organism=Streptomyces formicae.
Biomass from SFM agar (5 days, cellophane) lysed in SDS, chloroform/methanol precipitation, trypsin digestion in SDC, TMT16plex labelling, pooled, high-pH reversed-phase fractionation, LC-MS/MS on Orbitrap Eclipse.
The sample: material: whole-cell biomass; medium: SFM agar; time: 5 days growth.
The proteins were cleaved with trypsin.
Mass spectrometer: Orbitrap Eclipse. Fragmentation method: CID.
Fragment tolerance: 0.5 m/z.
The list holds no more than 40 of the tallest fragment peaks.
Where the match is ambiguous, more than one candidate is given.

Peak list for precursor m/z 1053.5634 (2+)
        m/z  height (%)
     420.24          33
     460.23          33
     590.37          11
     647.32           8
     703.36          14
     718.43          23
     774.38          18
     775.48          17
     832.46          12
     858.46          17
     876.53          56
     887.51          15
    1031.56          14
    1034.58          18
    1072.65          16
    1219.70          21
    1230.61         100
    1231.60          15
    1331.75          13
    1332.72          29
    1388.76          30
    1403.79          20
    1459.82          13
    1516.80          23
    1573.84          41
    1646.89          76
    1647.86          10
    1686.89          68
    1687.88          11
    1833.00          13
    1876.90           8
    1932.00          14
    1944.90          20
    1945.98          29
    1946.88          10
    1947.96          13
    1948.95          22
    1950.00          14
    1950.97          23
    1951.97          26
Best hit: (+304.21)-DLGGAGTPVFLAGADGEVR
Posterior probability: 99%
Formula: C86[13C]7H149N23[15N]2O30 | Calculated mass: 2105.1078 Da | Precursor mass error: +2.1 ppm | Taxon: Streptomyces formicae | Observed mass: 2105.112 Da | Order not shown by the fragments: P8-V9, G13-D15, G16-E17
Interpreted peaks:
ion	m/z
b1	420.24
y4	460.23
b3	590.37
b4	647.32
y7	703.36
b5	718.43
y8	774.38
b6	775.48
b7-H2O	858.46
b7	876.53
y9	887.51
y10	1034.58
b9	1072.65
b10	1219.70
y12	1230.61
y12 13C	1231.60
y13	1331.75
b11	1332.72
y14	1388.76
b12	1403.79
y15	1459.82
y16	1516.80
y17	1573.84
b15	1646.89
b15 13C	1647.86
y18	1686.89
y18 13C	1687.88
b17	1833.00
b18	1932.00